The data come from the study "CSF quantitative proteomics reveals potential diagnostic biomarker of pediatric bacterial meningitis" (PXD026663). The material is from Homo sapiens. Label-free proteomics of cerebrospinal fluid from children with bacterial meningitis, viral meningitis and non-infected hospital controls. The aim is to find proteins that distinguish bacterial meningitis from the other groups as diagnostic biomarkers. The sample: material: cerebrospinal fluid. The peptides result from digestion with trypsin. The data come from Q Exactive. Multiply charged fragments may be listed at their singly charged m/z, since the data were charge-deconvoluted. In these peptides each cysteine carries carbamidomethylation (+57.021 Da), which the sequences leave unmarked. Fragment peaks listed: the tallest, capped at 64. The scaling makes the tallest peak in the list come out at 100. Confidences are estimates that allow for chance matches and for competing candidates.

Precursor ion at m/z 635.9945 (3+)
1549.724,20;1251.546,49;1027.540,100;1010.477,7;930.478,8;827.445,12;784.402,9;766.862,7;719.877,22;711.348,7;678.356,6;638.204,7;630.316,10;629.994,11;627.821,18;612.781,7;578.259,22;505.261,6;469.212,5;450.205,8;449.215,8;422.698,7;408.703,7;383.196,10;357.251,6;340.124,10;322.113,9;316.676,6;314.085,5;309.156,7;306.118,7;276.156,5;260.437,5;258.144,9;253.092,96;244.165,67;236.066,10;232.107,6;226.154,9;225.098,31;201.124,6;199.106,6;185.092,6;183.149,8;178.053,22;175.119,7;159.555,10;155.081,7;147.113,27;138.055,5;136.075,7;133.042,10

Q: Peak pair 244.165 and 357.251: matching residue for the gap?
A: That is a gap of 113.086, so it matches leucine or isoleucine (L/I) (residue mass 113.084).

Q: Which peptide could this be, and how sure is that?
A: DHSKPISNPSDNKELPK (99%)

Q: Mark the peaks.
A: 147.113 [y(1)] | 185.092 [int(PS)] | 201.124 [int(IS)] | 225.098 [a(2)] | 226.154 [y(2)-H2O] | 244.165 [y(2)] | 253.092 [b(2)] | 258.144 [int(KE)] | 322.113 [b(3)-H2O] | 340.124 [b(3)] | 357.251 [y(3)] | 383.196 [b(7)^2] | 450.205 [b(4)-H2O] | 629.994 [prec-H2O^3] | 630.316 [prec-NH3^3] | 678.356 [b(6)] | 719.877 [y(13)^2] | 827.445 [y(15)^2] | 930.478 [y(8)] | 1027.540 [y(9)] | 1549.724 [b(14)]

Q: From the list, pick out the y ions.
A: y1, y2, y3, y8, y9, y13 and y15.

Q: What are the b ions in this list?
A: b2, b3, b6, b7 and b14.

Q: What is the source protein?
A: Trans-Golgi network integral membrane protein 2 (TGOLN2, O43493), residues 261 to 277.

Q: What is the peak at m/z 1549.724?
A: m/z: 1549.724 | Ion: b(14) | Description: the first 14 residues (DHSKPISNPSDNKE), charge 1+